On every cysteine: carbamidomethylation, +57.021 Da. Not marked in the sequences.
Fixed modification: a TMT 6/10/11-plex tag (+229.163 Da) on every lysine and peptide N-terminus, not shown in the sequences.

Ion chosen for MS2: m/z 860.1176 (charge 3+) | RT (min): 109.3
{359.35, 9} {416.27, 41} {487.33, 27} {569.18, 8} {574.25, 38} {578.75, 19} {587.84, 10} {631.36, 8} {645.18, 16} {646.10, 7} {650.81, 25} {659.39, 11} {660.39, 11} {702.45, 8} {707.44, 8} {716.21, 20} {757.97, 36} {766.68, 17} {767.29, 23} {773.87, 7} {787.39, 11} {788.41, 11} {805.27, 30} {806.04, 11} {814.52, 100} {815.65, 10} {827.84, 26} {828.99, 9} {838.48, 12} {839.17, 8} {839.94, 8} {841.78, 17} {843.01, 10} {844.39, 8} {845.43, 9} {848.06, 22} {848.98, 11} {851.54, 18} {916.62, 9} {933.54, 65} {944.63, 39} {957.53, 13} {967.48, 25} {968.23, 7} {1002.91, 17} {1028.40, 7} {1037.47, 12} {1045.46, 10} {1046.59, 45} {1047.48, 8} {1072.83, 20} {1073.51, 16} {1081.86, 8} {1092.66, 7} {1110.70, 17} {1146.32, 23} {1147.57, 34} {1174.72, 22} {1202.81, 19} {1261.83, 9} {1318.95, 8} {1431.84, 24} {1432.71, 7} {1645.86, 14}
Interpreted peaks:
359.35 → y3
416.27 → y4
487.33 → y5
645.18 → y7
805.27 → y8
933.54 → y9
1046.59 → y10
1147.57 → y11
845.43 → b6
944.63 → b7
1045.46 → b8
1174.72 → b9
1261.83 → b10
1318.95 → b11
1431.84 → b12
1645.86 → b14
967.48 → b16 2+
1110.70 → b20 2+
1146.32 → b21 2+
1202.81 → b22 2+
787.39 → y8-H2O
707.44 → b12-H2O 2+
757.97 → b13-H2O 2+
814.52 → b14-H2O 2+
574.25 → y6 or y11 2+
659.39 → b4 or y13 2+
767.29 → b13 2+ or y15 2+
788.41 → b5 or y8-NH3
916.62 → a7 or y9-NH3
646.10 → y7 isotope
1047.48 → y10 isotope
1432.71 → b12 isotope
Putative peptide: NLTTEGVTESGITIQCASAGALR
Estimated probability: 0.99
Other possibilities: none
Modifications: only the fixed ones
Theoretical neutral mass: 2577.3271 Da
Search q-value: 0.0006
Protein: Plant auxin-responsive GH3 (PAPYR_1799, A0ABQ8UTE5)
Organism: Paratrimastix pyriformis
Specificity: one end was not made by the enzyme

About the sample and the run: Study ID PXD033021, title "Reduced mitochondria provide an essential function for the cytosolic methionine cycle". Species: Paratrimastix pyriformis. Experimental condition: material: cells; tmt channels: differential centrifugation subcellular fractions (LOPIT). Digestion protease: trypsin. Instrument and fragmentation method: Orbitrap Fusion, CID. The fragment scans are low resolution (about ±0.5 m/z).